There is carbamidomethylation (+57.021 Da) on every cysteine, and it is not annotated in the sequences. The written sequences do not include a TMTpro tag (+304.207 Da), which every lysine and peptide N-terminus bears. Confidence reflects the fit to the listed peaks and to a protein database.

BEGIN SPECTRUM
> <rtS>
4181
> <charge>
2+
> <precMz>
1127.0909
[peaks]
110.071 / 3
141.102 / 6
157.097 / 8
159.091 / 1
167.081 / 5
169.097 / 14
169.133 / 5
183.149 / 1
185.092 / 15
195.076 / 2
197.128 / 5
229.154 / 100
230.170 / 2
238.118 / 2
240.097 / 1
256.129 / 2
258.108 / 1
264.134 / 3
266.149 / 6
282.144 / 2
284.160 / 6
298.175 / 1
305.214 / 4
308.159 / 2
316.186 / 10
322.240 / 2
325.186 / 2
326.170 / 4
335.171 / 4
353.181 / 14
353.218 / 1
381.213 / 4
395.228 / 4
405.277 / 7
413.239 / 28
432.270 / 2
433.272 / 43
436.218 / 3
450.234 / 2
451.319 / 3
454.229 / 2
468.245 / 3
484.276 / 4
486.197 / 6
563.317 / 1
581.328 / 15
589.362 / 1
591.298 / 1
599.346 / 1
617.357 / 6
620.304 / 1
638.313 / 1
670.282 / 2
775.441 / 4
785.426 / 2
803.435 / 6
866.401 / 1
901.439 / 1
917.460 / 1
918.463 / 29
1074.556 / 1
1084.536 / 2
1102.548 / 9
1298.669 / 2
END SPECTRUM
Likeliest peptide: QPSWDPSPVSSTVPAPSPL
Confidence in the match: 99%
Mods: only the fixed ones; Chemical formula: C96[13C]7H158N22[15N]2O32; Calculated mass: 2252.1650 Da; Explained intensity: 91%; Backbone bonds with an ion: 11 of 18; From protein: Reticulon-4 (RTN4, Q9NQC3); Protein positions: 105-123; Taxon: Homo sapiens; Termini: one end was not made by the enzyme; Order not shown by the fragments: P2-S3, P6-S7, P8-V9, S10-V13, P18-L19
Peak labels: 141.102 (PA-28 internal) | 157.097 (PS-28 internal) | 159.091 (imm. W) | 167.081 (PS-18 internal) | 169.097 (PA internal) | 169.133 (PV-28 internal) | 185.092 (PS internal) | 197.128 (PV internal) | 229.154 (y(2)) | 238.118 (APS-18 internal) | 256.129 (APS internal) | 264.134 (PSP-18 internal) | 266.149 (PAP internal) | 282.144 (PSP internal) | 284.160 (SPV internal) | 298.175 (y(3)-18) | 305.214 (cleaved tag) | 316.186 (y(3)) | 353.181 (PAPS internal) | 381.213 (PSPV internal) | 395.228 (y(4)-18) | 405.277 (a(1)) | 413.239 (y(4)) | 433.272 (b(1)) | 450.234 (PAPSP internal) | 468.245 (PSPVS internal) | 484.276 (y(5)) | 486.197 (PSWD internal) | 563.317 (y(6)-18) | 581.328 (y(6)) | 589.362 (a(3)) | 599.346 (b(3)-18) | 617.357 (b(3)) | 670.282 (PSWDPS internal) | 775.441 (a(4)) | 785.426 (b(4)-18) | 803.435 (b(4)) | 901.439 (b(5)-17) | 918.463 (b(5)) | 1074.556 (a(7)) | 1084.536 (b(7)-18) | 1102.548 (b(7)) | 1298.669 (b(9))

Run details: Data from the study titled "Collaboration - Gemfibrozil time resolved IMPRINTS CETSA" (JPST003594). The sample was taken from Homo sapiens. The sample: strain: PC3; fraction: 8. Digestion protease: trypsin. Spectra from Q Exactive, fragmentation method HCD.